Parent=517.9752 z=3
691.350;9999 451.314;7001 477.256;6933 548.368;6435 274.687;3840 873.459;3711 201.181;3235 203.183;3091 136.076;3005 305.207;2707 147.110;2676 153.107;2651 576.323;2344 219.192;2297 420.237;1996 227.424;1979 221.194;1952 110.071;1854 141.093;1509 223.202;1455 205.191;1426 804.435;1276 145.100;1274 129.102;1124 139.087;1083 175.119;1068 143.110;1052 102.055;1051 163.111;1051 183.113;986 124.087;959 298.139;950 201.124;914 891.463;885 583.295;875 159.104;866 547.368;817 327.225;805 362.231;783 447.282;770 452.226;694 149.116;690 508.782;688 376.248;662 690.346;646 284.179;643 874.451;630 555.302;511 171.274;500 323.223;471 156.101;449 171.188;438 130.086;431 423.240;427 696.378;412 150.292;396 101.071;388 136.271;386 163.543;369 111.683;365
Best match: [iTRAQ8plex]-GDVDISLPK[iTRAQ8plex]
Estimated confidence: 0.50
Lower-ranked matches: [iTRAQ8plex]-GDVDLSLPK[iTRAQ8plex], probability 0.50
I/L variants: identical fragment masses.
Precursor neutral mass: 1550.904 Da
Marked peaks for the leading candidate: 274.687 -> y2²⁺ | 305.207 -> tag ion | 362.231 -> b1 | 451.314 -> y1 | 477.256 -> b2 | 548.368 -> y2 | 576.323 -> b3 | 691.350 -> b4 | 804.435 -> b5 | 873.459 -> b6-H2O | 891.463 -> b6

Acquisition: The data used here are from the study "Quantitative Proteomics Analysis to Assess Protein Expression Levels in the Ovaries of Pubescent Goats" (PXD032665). Sample: Capra hircus. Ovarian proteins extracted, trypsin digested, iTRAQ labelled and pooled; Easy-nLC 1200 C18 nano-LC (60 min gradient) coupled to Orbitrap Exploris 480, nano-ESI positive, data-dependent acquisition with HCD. Proteins were proteolysed with trypsin.